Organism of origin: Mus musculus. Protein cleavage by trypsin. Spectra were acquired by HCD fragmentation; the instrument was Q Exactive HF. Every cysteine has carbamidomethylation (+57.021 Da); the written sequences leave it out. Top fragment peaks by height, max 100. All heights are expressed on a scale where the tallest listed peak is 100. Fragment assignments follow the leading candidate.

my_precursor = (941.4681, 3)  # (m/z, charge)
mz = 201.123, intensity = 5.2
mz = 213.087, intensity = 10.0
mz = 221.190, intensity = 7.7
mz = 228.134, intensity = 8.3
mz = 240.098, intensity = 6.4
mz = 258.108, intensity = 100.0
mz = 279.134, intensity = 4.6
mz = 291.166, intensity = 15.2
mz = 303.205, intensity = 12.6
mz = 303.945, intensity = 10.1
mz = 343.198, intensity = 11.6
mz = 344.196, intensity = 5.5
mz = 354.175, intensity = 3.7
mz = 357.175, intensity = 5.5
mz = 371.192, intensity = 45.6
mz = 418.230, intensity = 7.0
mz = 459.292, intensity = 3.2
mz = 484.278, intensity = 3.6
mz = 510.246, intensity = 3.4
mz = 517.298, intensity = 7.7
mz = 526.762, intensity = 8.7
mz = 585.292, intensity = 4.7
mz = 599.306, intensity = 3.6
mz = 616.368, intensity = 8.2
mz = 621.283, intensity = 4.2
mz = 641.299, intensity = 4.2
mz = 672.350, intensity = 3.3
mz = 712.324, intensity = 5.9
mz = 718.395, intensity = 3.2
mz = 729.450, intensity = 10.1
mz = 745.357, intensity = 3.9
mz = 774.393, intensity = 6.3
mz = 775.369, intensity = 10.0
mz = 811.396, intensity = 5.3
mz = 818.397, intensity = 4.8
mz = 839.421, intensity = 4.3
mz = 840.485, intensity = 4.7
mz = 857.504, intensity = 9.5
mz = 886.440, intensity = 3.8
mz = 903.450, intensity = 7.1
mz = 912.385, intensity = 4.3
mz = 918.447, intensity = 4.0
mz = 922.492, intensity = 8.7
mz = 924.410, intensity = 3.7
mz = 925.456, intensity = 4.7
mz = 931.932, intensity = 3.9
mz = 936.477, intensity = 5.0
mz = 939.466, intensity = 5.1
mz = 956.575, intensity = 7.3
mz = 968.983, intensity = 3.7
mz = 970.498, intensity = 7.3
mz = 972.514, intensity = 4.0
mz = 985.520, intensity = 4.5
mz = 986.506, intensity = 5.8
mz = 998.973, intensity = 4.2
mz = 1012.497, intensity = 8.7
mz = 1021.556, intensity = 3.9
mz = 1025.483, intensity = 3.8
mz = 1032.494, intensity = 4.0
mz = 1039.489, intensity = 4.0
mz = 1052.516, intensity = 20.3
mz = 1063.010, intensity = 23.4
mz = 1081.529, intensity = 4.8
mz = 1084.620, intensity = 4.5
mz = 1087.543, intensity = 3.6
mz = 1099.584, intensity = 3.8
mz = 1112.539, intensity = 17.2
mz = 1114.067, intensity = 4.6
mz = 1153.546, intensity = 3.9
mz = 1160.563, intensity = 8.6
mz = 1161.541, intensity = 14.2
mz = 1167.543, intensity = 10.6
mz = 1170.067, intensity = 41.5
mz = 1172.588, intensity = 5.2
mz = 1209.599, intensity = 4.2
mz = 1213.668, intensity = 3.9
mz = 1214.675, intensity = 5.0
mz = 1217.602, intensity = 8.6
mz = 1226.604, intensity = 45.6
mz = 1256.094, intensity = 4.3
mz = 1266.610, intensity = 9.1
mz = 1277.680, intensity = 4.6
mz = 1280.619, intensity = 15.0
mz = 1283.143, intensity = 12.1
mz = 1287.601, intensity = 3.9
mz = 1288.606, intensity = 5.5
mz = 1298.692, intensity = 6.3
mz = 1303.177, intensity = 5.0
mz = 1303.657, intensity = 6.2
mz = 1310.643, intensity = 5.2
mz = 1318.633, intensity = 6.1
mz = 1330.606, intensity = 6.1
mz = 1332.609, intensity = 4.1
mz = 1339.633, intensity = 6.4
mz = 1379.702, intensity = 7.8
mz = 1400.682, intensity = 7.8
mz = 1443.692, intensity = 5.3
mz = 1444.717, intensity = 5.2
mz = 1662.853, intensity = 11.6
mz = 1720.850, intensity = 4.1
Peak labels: nothing assigned
Candidate: unknown
Neutral mass: 2821.382 Da